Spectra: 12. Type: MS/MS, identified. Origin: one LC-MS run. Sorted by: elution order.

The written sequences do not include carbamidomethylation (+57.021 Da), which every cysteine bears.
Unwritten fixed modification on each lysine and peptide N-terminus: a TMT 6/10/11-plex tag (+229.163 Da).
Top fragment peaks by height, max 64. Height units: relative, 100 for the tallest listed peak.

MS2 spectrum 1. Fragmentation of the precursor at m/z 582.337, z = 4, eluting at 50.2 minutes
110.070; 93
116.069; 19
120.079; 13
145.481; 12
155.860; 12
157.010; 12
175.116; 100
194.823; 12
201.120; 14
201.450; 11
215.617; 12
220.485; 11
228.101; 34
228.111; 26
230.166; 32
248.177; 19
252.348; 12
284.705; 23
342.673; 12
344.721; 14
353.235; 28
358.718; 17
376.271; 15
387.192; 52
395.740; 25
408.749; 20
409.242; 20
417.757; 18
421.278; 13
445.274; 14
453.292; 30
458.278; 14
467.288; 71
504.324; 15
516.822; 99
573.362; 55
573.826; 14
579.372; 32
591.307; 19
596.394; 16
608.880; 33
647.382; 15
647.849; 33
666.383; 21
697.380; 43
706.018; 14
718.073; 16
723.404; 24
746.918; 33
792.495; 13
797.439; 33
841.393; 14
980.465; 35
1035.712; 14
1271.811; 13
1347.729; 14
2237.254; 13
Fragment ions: 110.07 Imm-H | 175.12 y1 | 201.12 int(TV) | 230.17 tag ion | 358.72 b4-NH3++ | 387.19 y3 | 408.75 b5-H2O++ | 409.24 b5-NH3++ | 417.76 b5++ | 458.28 b6-H2O++ | 467.29 b6++ | 516.82 b7++ | 573.36 b8++ | 579.37 b3-NH3 | 591.31 y10++ | 596.39 b3 | 608.88 b9++ | 647.38 b15+++ | 647.85 y11++ | 697.38 y12++ | 718.07 b17+++ | 746.92 y13++ | 797.44 y14++ | 980.47 y8-NH3
Peptide candidates:
1. RPLHTVVLALPERVEPDR (prob. 90%)

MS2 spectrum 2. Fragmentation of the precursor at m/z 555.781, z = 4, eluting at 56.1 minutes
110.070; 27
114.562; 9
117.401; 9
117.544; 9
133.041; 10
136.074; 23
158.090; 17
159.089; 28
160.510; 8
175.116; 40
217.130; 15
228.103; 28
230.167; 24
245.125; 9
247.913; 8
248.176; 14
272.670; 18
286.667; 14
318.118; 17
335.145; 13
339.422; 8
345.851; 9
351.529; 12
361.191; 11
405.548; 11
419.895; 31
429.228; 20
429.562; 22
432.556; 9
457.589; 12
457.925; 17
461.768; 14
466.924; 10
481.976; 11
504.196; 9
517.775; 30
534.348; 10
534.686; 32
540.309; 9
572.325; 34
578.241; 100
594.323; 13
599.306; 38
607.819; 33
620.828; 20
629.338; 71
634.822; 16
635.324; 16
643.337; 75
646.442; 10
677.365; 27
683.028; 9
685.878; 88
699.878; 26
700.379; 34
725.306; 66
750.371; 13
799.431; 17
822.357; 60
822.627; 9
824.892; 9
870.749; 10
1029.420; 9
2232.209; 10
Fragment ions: 133.04 Imm-C(cam) | 136.07 Imm-Y | 158.09 y1-NH3 | 159.09 Imm-W | 175.12 y1 | 217.13 int(PF-CO) | 230.17 tag ion | 245.13 int(PF) | 286.67 b3++ | 318.12 y2-NH3 | 335.15 y2 | 405.55 b8+++ | 429.23 b9+++ | 429.56 b9+++ isotope | 461.77 b6++ | 466.92 b10+++ | 504.20 y3-NH3 | 517.78 b7-NH3++ | 572.33 b3 | 578.24 y4 | 599.31 b8-NH3++ | 607.82 b8++ | 634.82 b9-NH3++ | 635.32 b9-NH3++ isotope | 643.34 b9++ | 699.88 b10++ | 700.38 b10++ isotope | 725.31 y5 | 822.36 y6 | 824.89 y13++
Peptide candidates:
1. RGEPPREYALPFGWCR (prob. 99%)

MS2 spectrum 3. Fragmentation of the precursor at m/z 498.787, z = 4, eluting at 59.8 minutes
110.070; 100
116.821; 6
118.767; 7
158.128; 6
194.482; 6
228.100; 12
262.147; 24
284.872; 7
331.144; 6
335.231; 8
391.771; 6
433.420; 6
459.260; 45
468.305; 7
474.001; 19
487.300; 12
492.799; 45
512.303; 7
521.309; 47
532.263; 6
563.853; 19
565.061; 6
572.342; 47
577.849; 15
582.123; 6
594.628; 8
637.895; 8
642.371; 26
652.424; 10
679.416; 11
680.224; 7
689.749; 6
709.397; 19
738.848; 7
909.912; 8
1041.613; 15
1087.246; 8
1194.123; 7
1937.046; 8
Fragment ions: 110.07 Imm-H | 335.23 b4++ | 391.77 b5++ | 459.26 y4 | 468.31 b2-NH3 | 492.80 b7++ | 512.30 b8-H2O++ | 521.31 b8++ | 572.34 y5 | 577.85 b9++ | 642.37 b10++ | 652.42 b4-NH3 | 709.40 y6 | 1041.61 b8
Peptide candidates:
1. RVLAISDGIEHIGNLR (prob. 99%)

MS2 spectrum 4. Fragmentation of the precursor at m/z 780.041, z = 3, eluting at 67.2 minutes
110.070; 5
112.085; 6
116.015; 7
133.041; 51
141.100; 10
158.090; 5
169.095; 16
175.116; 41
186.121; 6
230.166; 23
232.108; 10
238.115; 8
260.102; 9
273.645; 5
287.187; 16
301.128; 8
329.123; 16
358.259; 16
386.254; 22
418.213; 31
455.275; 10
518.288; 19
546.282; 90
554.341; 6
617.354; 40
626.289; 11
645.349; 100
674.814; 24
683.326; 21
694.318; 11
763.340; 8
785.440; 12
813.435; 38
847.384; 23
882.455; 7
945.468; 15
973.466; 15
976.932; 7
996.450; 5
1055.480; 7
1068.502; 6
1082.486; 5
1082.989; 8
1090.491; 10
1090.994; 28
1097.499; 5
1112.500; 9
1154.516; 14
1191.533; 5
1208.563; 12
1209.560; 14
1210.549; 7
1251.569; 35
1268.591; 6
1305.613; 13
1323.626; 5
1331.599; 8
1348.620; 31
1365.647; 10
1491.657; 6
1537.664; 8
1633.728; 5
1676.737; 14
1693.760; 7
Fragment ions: 112.09 Imm-R-NH3 | 133.04 Imm-C(cam) | 141.10 int(PA-CO) | 158.09 y1-NH3 | 169.10 int(PA) | 175.12 y1 | 230.17 tag ion | 232.11 int(VC-CO) | 260.10 int(VC) | 287.19 b1 | 329.12 int(PAC) | 358.26 a2 | 386.25 b2 | 418.21 y3 | 518.29 a3 | 546.28 b3 | 617.35 a4 | 626.29 y10-NH3++ | 645.35 b4 | 674.81 y11-NH3++ | 683.33 y11++ | 694.32 y5 | 763.34 y12++ | 785.44 a6 | 813.44 b6 | 847.38 y14++ | 945.47 a7 | 973.47 b7 | 976.93 y16++ | 996.45 y7-NH3 | 1097.50 y8-NH3 | 1154.52 y9-NH3 | 1251.57 y10-NH3 | 1268.59 y10 | 1348.62 y11-NH3 | 1365.65 y11 | 1676.74 y14-NH3 | 1693.76 y14
Peptide candidates:
1. GVCVPACPPGTYRFEGWR (prob. 99%)

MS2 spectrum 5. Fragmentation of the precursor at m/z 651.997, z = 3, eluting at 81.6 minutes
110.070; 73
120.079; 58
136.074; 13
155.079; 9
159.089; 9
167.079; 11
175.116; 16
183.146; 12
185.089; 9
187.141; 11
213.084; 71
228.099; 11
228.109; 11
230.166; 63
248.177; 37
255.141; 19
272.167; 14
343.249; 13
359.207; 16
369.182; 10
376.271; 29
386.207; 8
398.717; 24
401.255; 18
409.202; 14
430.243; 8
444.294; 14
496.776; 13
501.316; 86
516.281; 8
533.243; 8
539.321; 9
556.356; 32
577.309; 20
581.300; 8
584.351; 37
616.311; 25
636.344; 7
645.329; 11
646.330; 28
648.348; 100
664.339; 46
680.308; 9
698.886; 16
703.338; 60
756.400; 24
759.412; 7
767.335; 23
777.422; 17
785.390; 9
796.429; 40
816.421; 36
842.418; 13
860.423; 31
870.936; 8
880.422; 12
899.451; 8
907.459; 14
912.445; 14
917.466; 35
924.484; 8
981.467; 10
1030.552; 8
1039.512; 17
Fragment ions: 120.08 Imm-F | 175.12 y1 | 230.17 tag ion | 255.14 y2-NH3 | 272.17 y2 | 343.25 b1 | 369.18 y3-NH3 | 386.21 y3 | 444.29 b2 | 501.32 b3 | 533.24 y4 | 584.35 b4-CH4SO | 616.31 y5-CH4SO | 648.35 b4 | 680.31 y5 | 703.34 y6-CH4SO | 767.34 y6 | 796.43 b6-CH4SO | 816.42 y7-CH4SO | 842.42 b6-H2O | 860.42 b6 | 880.42 y7 | 917.47 y8-CH4SO | 981.47 y8 | 1030.55 y9-CH4SO
Peptide candidates:
1. LTGM[Oxidation]PDLTLSFM[Oxidation]NPR (prob. 99%)

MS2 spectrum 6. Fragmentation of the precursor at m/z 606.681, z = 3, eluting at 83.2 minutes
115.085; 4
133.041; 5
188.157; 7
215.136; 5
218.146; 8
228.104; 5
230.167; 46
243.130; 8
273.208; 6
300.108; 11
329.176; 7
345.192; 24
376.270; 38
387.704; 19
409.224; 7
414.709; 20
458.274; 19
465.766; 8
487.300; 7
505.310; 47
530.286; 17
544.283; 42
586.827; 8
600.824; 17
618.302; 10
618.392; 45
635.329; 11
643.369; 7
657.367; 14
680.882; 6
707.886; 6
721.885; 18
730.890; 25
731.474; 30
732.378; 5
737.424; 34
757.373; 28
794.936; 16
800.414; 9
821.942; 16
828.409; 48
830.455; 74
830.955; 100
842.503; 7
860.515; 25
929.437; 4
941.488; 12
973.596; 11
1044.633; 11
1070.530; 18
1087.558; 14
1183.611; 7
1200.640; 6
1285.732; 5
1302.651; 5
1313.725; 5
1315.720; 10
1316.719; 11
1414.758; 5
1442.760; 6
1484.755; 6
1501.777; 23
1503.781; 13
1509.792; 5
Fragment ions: 133.04 Imm-C(cam) | 215.14 int(IE-CO) | 230.17 tag ion | 243.13 int(IE) | 345.19 b1 | 376.27 y1 | 387.70 b4++ | 414.71 b5-NH3++ | 458.27 b2 | 487.30 y2-H2O | 505.31 y2 | 544.28 b7++ | 600.82 b8++ | 618.30 b3 | 618.39 y3 | 657.37 b9++ | 680.88 y9++ | 721.89 b10++ | 731.47 y4 | 737.42 y10++ | 757.37 b4-NH3 | 828.41 b5-NH3 | 842.50 y5-H2O | 860.52 y5 | 941.49 b6-NH3 | 973.60 y6 | 1044.63 y7 | 1070.53 b7-NH3 | 1087.56 b7 | 1183.61 b8-NH3 | 1200.64 b8 | 1285.73 a9 | 1313.73 b9 | 1442.76 b10
Peptide candidates:
1. DICRAIELLEK (prob. 99%)

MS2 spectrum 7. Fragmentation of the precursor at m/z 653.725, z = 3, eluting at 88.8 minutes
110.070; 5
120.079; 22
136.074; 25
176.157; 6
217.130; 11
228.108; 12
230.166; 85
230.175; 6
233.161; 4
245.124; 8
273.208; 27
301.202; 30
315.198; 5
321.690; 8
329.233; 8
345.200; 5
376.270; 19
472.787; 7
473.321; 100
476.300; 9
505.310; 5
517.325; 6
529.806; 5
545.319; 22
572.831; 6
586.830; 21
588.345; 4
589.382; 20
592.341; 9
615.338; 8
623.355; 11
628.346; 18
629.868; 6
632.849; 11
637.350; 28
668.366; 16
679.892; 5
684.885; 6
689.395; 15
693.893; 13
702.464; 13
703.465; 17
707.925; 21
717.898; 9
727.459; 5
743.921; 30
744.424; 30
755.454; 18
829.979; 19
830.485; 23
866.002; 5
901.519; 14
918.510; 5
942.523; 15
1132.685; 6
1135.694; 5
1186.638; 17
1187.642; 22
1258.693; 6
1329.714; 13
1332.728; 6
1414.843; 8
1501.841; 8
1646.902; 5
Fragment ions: 120.08 Imm-F | 136.07 Imm-Y | 230.17 tag ion | 273.21 a1 | 301.20 b1 | 376.27 y1 | 473.32 y2 | 517.33 a3 | 545.32 b3 | 588.35 y3 | 629.87 b9++ | 707.93 y10++ | 727.46 a5 | 743.92 b11++ | 744.42 b11++ isotope | 755.45 b5 | 829.98 y12++ | 830.49 y12++ isotope | 918.51 b6 | 1414.84 y10
Peptide candidates:
1. APFPLYALRIDPK (prob. 99%)

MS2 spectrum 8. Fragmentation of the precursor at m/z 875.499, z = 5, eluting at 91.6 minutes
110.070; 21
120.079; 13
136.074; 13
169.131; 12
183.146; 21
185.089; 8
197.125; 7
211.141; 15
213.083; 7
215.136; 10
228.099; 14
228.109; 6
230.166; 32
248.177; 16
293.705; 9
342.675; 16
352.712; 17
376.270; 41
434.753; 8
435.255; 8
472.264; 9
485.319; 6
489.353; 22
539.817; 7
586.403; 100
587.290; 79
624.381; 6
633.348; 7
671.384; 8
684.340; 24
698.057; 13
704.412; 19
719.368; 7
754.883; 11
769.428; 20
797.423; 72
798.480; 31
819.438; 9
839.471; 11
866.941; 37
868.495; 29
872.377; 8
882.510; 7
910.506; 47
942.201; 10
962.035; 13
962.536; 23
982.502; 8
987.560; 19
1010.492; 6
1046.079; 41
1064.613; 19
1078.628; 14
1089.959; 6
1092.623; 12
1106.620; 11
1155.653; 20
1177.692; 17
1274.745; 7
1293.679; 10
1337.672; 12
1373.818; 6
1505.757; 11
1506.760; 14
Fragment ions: 169.13 int(PV-CO) | 183.15 int(PI-CO) | 185.09 int(DP-CO) | 197.13 int(PV) | 211.14 int(PI) | 213.08 int(DP) | 230.17 tag ion | 293.71 y3++ | 376.27 y1 | 472.26 b2 | 489.35 y2 | 586.40 y3 | 587.29 b3 | 671.38 int(PTKD) | 684.34 b4 | 769.43 a5 | 797.42 b5 | 798.48 y5 | 839.47 int(PAPTKD) | 868.50 int(PLKGQD) | 882.51 a6 | 910.51 b6 | 962.04 y14++ | 962.54 y14++ isotope | 987.56 b14++ | 1046.08 y16++ | 1078.63 a8 | 1089.96 y25+++ | 1092.62 b16++ | 1106.62 b8
Peptide candidates:
1. NQDPIIPVPLKGQDPLVPAPTKDQGPTAPDPLK (prob. 90%)

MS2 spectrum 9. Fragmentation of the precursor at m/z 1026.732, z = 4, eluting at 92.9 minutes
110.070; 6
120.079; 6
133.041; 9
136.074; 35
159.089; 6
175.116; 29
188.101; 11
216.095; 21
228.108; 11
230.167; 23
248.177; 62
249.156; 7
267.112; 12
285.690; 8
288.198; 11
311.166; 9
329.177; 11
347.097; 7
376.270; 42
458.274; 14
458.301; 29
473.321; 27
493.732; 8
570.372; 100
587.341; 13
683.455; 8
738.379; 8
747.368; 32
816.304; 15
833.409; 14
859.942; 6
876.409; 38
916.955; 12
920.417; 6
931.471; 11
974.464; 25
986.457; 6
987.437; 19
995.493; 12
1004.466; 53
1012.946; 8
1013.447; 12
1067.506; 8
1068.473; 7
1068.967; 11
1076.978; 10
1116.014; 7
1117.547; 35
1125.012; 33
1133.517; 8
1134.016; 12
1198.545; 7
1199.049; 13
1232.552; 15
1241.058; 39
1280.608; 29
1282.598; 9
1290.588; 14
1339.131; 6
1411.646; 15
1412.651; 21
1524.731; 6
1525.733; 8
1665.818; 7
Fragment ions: 110.07 Imm-H | 133.04 Imm-C(cam) | 136.07 Imm-Y | 175.12 y1 | 230.17 tag ion | 288.20 y2 | 347.10 int(CEG) | 458.30 y4 | 493.73 y8-H2O++ | 587.34 y5 | 747.37 y6 | 833.41 b14++ | 876.41 y7 | 931.47 b16++ | 986.46 y8-H2O | 987.44 y8-NH3 | 995.49 b17++ | 1004.47 y8 | 1117.55 y9 | 1232.55 b21-NH3++ | 1241.06 b21++ | 1280.61 y10 | 1290.59 b22++ | 1411.65 y11 | 1412.65 b24++ | 1524.73 y12 | 1525.73 y12 isotope | 1665.82 b14
Peptide candidates:
1. NTLQADAAHLESGQPVQCESDVIMYIQECEGLIR (prob. 90%)

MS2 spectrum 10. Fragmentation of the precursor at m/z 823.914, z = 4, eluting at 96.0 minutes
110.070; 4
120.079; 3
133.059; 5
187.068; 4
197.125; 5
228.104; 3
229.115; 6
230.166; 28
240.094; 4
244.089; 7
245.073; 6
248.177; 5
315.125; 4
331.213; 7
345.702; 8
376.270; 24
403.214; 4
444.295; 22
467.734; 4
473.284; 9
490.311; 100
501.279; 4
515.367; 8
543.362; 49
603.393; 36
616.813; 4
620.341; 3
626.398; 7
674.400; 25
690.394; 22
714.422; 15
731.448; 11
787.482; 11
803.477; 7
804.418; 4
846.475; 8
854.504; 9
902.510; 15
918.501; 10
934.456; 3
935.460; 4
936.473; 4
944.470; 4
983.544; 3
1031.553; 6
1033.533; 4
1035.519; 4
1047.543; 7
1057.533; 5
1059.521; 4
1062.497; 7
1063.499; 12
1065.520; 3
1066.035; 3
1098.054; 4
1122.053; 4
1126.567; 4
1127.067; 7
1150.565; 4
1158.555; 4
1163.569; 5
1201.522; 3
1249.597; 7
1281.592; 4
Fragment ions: 187.07 int(GE) | 229.12 int(LD) | 230.17 tag ion | 244.09 int(DQ) | 245.07 int(DE) | 315.13 int(EQG) | 331.21 b1 | 376.27 y1 | 444.30 b2 | 473.28 y2-NH3 | 490.31 y2 | 515.37 a3 | 543.36 b3 | 603.39 y3 | 626.40 b4-CH4SO | 690.39 b4 | 714.42 y4-NH3 | 731.45 y4 | 803.48 b5 | 846.48 y5 | 854.50 b6-CH4SO | 918.50 b6 | 935.46 b14-H2O++ | 944.47 b14++ | 983.54 b7-CH4SO | 1047.54 b7 | 1059.52 y16++ | 1158.56 b18++ | 1163.57 y8 | 1281.59 b20++
Peptide candidates:
1. TLVM[Oxidation]LDEQGEQLERIEEGMDQINK (prob. 98%)

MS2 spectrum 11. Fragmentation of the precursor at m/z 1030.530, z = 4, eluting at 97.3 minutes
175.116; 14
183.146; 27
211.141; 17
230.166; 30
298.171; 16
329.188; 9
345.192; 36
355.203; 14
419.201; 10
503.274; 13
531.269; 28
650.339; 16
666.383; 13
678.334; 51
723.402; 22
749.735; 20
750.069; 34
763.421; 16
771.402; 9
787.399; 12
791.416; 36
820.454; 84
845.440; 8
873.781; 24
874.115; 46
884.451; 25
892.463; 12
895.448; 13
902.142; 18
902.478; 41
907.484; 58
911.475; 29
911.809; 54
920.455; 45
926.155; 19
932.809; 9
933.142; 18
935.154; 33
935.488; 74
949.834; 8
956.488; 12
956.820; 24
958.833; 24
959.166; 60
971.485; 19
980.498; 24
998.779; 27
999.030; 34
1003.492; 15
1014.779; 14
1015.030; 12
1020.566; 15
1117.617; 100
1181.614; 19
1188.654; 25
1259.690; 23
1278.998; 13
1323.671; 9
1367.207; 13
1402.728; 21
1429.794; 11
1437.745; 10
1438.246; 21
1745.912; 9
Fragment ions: 175.12 y1 | 230.17 tag ion | 298.17 int(PIS) | 345.19 b1 | 355.20 y3-CH4SO | 419.20 y3 | 503.27 a2 | 531.27 b2 | 650.34 a3 | 666.38 y6-CH4SO | 678.33 b3 | 723.40 y7-CH4SO | 763.42 a4 | 787.40 y7 | 791.42 b4 | 820.45 y8-CH4SO | 884.45 y8 | 892.46 a5 | 907.48 y9-CH4SO | 920.46 b5 | 932.81 b17+++ | 933.14 b17+++ isotope | 956.49 b18+++ | 956.82 b18+++ isotope | 971.49 y9 | 1003.49 b6-CH4SO | 1020.57 y10-CH4SO | 1117.62 y11-CH4SO | 1181.61 y11 | 1188.65 y12-CH4SO | 1259.69 y13-CH4SO | 1429.79 y15-CH4SO
Peptide candidates:
1. DWFIEM[Oxidation]PTESKKDEWGLAAPISPGPLTPM[Oxidation]R (prob. 90%)

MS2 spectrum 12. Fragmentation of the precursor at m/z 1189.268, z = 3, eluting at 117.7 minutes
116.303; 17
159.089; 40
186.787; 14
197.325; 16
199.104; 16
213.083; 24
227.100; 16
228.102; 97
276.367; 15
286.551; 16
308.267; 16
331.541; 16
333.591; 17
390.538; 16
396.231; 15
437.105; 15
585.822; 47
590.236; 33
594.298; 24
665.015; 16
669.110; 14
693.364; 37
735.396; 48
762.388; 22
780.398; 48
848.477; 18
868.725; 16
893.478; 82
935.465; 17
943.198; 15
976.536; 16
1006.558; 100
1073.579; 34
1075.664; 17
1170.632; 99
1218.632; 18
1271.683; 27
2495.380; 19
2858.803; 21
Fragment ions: 159.09 Imm-W | 199.10 int(TP) | 213.08 int(PD) | 227.10 int(PE) | 585.82 y8++ | 590.24 int(PDVYD) | 594.30 b3 | 693.36 b4 | 735.40 y4 | 762.39 b5-H2O | 780.40 b5 | 848.48 y5 | 893.48 b6 | 976.54 y6 | 1006.56 b7 | 1073.58 y7 | 1170.63 y8 | 1218.63 b9 | 1271.68 y9
Peptide candidates:
1. SNYVSLLPDVYDWPESSLTPPQITEEK (prob. 90%)

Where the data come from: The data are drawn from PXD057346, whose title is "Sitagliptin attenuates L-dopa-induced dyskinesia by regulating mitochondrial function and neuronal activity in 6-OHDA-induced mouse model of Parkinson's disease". In terms of species, the sample is from Mus musculus. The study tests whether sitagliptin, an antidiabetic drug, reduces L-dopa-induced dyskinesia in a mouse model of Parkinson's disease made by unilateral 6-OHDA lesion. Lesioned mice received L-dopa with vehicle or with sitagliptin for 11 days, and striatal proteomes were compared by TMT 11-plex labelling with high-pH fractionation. Recorded for this sample: run type: fraction series; material: striatum; mixed conditions: vehicle + L-dopa and sitagliptin + L-dopa; fraction: fraction 11. Enzyme: trypsin. MS/MS on Orbitrap Exploris 240, fragmentation by HCD.